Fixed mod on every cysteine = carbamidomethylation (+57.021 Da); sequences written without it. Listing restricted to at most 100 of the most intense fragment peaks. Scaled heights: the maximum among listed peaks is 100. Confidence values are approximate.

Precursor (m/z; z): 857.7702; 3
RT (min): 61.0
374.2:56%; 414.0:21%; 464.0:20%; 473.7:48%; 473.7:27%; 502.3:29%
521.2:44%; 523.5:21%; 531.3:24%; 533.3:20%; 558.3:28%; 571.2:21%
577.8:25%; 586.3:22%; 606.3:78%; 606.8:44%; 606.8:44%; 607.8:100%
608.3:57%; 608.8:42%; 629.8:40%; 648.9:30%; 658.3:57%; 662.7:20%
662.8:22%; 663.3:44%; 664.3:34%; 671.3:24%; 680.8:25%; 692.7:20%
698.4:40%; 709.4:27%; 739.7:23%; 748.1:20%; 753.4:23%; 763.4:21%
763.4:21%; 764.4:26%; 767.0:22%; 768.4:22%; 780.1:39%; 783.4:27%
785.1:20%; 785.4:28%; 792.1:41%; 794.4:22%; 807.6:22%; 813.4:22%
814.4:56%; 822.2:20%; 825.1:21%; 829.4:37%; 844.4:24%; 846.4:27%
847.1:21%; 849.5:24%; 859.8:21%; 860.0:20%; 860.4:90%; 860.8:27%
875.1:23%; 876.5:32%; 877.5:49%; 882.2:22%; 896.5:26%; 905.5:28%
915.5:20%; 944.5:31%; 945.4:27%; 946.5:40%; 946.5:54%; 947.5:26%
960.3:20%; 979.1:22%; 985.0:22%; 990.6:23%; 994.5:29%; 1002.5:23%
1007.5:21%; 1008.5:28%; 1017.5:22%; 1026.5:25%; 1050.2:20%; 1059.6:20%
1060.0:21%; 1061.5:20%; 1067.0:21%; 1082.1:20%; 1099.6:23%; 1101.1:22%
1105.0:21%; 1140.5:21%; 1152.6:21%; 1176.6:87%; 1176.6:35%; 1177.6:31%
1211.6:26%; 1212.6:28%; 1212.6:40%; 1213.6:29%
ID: PLYPGGPFDPLGLADDPEAFLELK
P(correct): 99%
Elemental formula: C122H179N25O36 | Precursor mass error: -2.2 ppm | Cleavage: one end was not made by the enzyme | Residues the ladder does not order: P1-Y3, P4-F8, P10-L11, E18-F20, L21-K24
Labelled peaks:
374.2	b3
473.7	y8++
502.3	y4
606.3	b12++
663.3	b13++
680.8	y12++
698.4	b14++
709.4	y13++
813.4	b16++
814.4	y15++
829.4	b8
849.5	y7
944.5	b9
946.5	y8
947.5	y8 iso1
1061.5	y9
1099.6	y21++
1176.6	y10
1211.6	b12

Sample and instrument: Taxon: Euglena gracilis. Recorded for this sample: strain: NIES-48; material: cells; treatment: anaerobic (sealed, dark, no shaking, 2 days); medium: nitrogen-free modified Cramer-Myers medium pH 3.5; extract: K-epsilon-GG ubiquitin remnant peptide enrichment; method: timsTOF HT, 60 min gradient, DDA. Protease: trypsin. Low-resolution MS/MS; allow 0.5 m/z on fragment masses.